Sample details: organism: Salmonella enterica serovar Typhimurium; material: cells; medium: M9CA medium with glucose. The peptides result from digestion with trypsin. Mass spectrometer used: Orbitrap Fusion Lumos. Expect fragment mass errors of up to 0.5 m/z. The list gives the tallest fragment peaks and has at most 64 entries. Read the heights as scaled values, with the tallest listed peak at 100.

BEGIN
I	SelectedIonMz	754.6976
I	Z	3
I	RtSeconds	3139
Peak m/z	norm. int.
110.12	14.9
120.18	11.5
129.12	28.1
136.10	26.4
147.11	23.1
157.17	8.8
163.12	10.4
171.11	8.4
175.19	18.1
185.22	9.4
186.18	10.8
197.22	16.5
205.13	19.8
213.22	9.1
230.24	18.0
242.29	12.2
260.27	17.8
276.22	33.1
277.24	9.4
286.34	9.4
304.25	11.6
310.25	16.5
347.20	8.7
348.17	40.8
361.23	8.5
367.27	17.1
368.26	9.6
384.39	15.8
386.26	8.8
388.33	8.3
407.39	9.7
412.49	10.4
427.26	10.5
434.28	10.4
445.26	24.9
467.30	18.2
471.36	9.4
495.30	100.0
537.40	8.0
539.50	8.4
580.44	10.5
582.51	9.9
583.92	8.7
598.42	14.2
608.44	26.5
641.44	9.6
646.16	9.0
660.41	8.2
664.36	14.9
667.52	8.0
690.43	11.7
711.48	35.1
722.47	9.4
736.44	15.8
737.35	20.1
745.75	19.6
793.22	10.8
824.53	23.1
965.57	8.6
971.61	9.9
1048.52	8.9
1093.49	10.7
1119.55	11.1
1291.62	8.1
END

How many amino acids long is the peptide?
The peptide is 21 residues long.

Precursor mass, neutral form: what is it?
From (m/z − 1.00728) × 3 we get 2261.071 Da.

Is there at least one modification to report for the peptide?
Yes: oxidation on M9.

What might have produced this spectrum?
KGVTPDIIM(+15.99)PTGNEETETGEK
Probability: 0.99

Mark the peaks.
129.12 (y1-H2O), 147.11 (y1), 186.18 (b2), 242.29 (b5++), 276.22 (y2), 386.26 (b4), 434.28 (y4), 580.44 (b6-H2O), 598.42 (b6), 664.36 (y6), 711.48 (b7), 824.53 (b8), 965.57 (b18++), 971.61 (b9), 1093.49 (y10), 1291.62 (y12)

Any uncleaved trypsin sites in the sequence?
Total missed: 1 (after K1).